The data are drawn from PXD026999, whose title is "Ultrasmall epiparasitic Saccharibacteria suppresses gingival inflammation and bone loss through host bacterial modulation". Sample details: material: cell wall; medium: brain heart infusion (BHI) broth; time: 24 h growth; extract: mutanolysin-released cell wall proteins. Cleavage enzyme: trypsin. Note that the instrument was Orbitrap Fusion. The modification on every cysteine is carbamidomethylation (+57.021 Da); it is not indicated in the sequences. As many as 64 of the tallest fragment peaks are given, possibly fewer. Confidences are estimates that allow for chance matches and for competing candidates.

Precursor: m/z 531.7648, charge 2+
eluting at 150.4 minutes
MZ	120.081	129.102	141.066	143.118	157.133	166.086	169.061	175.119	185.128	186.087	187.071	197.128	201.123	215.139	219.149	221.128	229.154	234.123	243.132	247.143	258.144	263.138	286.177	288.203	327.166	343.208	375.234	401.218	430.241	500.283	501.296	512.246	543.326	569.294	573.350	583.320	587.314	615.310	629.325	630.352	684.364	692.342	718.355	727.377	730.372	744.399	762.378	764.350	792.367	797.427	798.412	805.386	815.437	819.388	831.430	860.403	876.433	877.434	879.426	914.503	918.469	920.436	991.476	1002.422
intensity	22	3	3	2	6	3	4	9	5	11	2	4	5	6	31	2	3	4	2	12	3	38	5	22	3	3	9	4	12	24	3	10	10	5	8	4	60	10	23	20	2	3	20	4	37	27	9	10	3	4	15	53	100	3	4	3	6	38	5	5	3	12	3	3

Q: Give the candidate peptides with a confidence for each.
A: SGLSMPDLSR
Confidence in the match: very strong, 99%

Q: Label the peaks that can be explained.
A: 587.314 -> y5 | 805.386 -> y7 | 718.355 -> y6 | 375.234 -> y3 | 175.119 -> y1 | 258.144 -> b3 | 327.166 -> b4-H2O | 918.469 -> y8

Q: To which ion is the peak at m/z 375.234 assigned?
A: Peak m/z 375.234 -> y3: the last 3 residues (LSR), charge 1+.

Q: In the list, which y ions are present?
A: y1, y3, y5, y6, y7 and y8.

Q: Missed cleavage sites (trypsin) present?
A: No site was missed.

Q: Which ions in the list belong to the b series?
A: b3.